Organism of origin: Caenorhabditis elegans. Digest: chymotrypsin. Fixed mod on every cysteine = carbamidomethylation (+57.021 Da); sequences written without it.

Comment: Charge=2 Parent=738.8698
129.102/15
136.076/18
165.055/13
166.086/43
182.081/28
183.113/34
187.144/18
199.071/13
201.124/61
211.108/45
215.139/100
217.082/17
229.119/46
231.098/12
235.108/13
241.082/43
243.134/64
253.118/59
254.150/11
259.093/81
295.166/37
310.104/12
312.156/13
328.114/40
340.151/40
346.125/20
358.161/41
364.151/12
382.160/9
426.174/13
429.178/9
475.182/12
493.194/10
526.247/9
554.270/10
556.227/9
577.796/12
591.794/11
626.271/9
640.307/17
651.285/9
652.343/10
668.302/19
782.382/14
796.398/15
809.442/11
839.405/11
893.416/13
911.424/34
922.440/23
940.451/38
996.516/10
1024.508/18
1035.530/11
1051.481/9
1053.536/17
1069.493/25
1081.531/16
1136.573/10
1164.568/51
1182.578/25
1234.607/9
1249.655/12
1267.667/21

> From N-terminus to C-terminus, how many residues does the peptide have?
Length: 13 residues.

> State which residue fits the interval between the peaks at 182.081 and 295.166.
Spacing 113.085 -> leucine or isoleucine (L/I), residue mass 113.084.

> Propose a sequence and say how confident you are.
LESSNHKDIGTLY
Probability: 0.99

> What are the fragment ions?
| m/z | ion |
|---|---|
| 136.076 | immonium Y |
| 182.081 | y1 |
| 215.139 | a2 |
| 243.134 | b2 |
| 295.166 | y2 |
| 312.156 | b3-H2O |
| 426.174 | int(SSNH) |
| 591.794 | b11^2 |
| 640.307 | a6 |
| 668.302 | b6 |
| 796.398 | b7 |
| 809.442 | y7 |
| 893.416 | b8-H2O |
| 911.424 | b8 |
| 996.516 | a9 |
| 1024.508 | b9 |
| 1053.536 | a10 |
| 1081.531 | b10 |
| 1164.568 | b11-H2O |
| 1182.578 | b11 |
| 1234.607 | y11 |

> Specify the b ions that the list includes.
b2, b6, b7, b8, b9, b10 and b11.

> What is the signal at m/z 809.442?
m/z: 809.442 | Ion: y7 | Description: the last 7 residues (KDIGTLY), charge 1+